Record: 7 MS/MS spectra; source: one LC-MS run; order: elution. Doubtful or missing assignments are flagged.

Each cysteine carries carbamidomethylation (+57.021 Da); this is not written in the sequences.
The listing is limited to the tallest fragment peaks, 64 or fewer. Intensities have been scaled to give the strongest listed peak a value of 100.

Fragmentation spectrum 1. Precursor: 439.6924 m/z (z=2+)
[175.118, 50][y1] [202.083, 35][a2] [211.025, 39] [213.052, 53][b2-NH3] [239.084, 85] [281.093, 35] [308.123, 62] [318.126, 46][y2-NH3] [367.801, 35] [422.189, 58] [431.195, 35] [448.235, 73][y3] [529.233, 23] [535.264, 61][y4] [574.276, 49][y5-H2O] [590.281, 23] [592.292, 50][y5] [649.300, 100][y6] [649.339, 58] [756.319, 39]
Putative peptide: DNGGSICR
Confidence in the match: fairly high, 95%
Mods: only the fixed ones
Mass error: -1.1 ppm

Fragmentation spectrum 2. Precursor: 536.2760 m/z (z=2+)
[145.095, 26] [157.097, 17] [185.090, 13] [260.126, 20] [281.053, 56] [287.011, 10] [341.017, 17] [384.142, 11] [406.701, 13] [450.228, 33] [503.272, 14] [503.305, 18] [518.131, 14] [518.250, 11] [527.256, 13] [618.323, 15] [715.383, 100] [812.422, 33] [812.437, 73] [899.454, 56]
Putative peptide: not identified

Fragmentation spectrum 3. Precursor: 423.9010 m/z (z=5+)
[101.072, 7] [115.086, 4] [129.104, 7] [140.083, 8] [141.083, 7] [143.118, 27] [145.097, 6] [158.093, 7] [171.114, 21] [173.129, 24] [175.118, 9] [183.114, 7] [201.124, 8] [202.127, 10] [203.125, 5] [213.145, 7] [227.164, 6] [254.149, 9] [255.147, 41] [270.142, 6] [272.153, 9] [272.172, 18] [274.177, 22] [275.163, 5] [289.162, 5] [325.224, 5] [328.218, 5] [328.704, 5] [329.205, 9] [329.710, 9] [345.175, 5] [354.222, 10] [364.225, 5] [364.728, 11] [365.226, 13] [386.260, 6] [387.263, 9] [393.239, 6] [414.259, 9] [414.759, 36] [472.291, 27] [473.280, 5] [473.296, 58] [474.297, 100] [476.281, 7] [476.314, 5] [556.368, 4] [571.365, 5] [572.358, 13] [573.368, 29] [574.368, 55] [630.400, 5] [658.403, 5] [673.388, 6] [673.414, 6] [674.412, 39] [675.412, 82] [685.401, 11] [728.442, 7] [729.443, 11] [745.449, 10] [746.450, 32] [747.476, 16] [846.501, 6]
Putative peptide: no confident match

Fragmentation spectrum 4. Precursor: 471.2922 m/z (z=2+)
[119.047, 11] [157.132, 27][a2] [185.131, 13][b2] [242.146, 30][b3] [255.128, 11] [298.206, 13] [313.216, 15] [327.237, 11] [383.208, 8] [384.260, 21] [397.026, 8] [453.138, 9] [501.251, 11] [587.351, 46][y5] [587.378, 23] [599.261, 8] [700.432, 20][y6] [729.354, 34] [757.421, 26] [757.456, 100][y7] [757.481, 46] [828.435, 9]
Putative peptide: ALGLGLEIR
Confidence in the match: low, 40%
Alternatives: LAGVVVIDR (very low, 15%); none of these (low, 45%)
More than one peptide fits the precursor and some of the fragments.

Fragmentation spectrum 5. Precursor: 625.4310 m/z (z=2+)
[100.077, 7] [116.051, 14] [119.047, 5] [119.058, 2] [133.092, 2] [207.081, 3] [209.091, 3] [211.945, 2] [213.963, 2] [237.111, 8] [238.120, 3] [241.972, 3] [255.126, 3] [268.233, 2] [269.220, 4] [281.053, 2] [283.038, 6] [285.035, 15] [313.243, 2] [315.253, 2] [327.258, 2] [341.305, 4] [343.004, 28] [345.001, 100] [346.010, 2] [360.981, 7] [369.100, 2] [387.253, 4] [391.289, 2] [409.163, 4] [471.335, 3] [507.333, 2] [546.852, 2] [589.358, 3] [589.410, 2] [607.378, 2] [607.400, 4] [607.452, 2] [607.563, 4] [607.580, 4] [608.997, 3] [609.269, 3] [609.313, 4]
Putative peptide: unassigned

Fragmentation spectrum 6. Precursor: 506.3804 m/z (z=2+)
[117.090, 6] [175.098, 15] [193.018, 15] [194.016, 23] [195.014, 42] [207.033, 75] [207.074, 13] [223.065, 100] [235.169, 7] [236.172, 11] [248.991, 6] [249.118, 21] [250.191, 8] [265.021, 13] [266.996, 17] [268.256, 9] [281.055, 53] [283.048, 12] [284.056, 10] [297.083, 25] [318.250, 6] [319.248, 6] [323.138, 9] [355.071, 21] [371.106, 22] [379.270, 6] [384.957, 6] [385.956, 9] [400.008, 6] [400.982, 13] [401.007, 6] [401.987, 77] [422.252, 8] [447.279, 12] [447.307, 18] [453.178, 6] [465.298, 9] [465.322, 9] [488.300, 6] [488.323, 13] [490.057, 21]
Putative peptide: none found

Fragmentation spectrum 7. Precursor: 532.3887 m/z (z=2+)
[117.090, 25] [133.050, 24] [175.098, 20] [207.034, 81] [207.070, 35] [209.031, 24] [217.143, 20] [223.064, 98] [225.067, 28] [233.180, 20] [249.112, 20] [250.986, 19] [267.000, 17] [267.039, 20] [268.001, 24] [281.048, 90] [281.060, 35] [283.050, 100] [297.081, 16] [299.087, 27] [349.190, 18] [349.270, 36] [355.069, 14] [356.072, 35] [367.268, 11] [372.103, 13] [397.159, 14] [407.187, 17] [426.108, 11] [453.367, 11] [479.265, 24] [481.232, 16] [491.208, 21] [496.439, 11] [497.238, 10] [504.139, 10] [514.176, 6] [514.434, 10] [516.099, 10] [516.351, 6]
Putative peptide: none found

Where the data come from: Sample conditions: organism: Mycobacterium bovis BCG; medium: Sauton medium; extract: SDS-PAGE gel band, in-gel trypsin digest. Enzyme used for proteolysis: trypsin. Note that the instrument was TripleTOF 5600.